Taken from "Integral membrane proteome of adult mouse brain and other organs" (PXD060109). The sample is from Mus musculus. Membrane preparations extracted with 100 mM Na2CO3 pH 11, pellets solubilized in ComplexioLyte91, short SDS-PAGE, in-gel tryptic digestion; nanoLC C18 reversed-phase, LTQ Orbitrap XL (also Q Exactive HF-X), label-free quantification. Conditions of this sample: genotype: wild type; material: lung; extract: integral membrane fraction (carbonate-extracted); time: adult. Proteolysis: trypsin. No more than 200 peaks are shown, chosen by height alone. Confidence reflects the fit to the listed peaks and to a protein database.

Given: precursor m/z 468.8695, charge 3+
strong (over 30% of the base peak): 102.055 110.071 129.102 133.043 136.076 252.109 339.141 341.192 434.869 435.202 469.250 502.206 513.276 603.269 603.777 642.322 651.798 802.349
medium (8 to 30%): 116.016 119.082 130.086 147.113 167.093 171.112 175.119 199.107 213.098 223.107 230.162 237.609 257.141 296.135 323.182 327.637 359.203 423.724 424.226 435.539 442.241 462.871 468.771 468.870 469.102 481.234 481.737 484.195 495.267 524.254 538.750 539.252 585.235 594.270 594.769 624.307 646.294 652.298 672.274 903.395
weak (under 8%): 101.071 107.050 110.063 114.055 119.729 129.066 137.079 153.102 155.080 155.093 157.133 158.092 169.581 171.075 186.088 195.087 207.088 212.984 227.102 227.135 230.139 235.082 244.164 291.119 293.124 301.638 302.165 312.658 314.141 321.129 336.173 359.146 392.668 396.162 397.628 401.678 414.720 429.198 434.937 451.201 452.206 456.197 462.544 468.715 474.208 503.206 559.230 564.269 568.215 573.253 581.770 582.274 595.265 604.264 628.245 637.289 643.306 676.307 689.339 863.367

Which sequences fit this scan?
HNSYTC[+57.0215]EATH[+57.0215]K (0.90)

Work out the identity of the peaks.
immonium E at 102.055, immonium H at 110.071, y1-H2O at 129.102, y1-NH3 at 130.086, immonium C(cam) at 133.043, immonium Y at 136.076, immonium Y isotope at 137.079, y1 at 147.113, b2-NH3 at 235.082, b2 at 252.109, y4^2+ at 257.141, b5-H2O^2+ at 293.124, y5-H2O^2+ at 312.658, b3-H2O at 321.129, y2-H2O at 323.182, b3 at 339.141, y2 at 341.192, y6-H2O^2+ at 392.668, y6^2+ at 401.678, y3 at 442.241, y7^2+ at 452.206, precursor-H2O^3+ at 462.871, precursor^3+ at 468.870, a4 at 474.208, b4-H2O at 484.195, y4-H2O at 495.267, b4 at 502.206, b4 isotope at 503.206, y4 at 513.276, b5-H2O at 585.235, y5-H2O at 624.307, y5 at 642.322, y6 at 802.349, y7 at 903.395

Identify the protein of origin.
Immunoglobulin kappa constant (Igkc, P01837), residues 82 to 92 (shared; other genes: 13).

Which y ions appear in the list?
y1, y2, y3, y4, y5, y6 and y7.